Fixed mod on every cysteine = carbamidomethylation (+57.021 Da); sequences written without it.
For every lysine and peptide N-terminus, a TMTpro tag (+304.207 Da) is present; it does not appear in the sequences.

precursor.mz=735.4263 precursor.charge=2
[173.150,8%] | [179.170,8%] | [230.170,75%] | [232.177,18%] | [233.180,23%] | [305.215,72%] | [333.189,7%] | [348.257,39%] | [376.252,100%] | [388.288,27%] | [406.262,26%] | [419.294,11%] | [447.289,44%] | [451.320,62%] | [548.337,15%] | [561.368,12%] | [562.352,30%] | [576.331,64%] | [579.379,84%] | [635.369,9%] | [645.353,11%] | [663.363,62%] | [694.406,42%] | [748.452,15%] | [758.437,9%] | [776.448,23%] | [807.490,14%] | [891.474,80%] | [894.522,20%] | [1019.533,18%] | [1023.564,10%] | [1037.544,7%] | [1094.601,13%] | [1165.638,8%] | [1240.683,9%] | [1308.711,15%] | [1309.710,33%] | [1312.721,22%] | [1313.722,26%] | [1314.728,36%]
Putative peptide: AAESIDQK (confidence 0.99)
Calculated monoisotopic mass: 1468.8383 Da
Precursor mass error: -0.1 ppm
Share of listed intensity explained: 71%
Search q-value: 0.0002
From protein: Formin-binding protein 1 (Fnbp1, Q8R511)
Position in protein: 255-262
Measured neutral mass: 1468.838 Da
Order not shown by the fragments: none
Fragment ions:
b1	376.252
y2	579.379
b6	891.474
intact tag	305.215
b3	576.331
b4	663.363
y1	451.320
b2	447.289
y3	694.406
a1	348.257
y2-NH3	562.352
b5	776.448
y5	894.522
b7	1019.533
a3	548.337
a5	748.452
y4	807.490
y7	1094.601
y2-H2O	561.368
a2	419.294
b4-H2O	645.353
y6	1023.564
b5-H2O	758.437
a4	635.369

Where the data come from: Material from Rattus norvegicus was analysed. Conditions of this sample: material: whole brain. Proteolysis: trypsin. Which instrument and fragmentation? Orbitrap Fusion and HCD.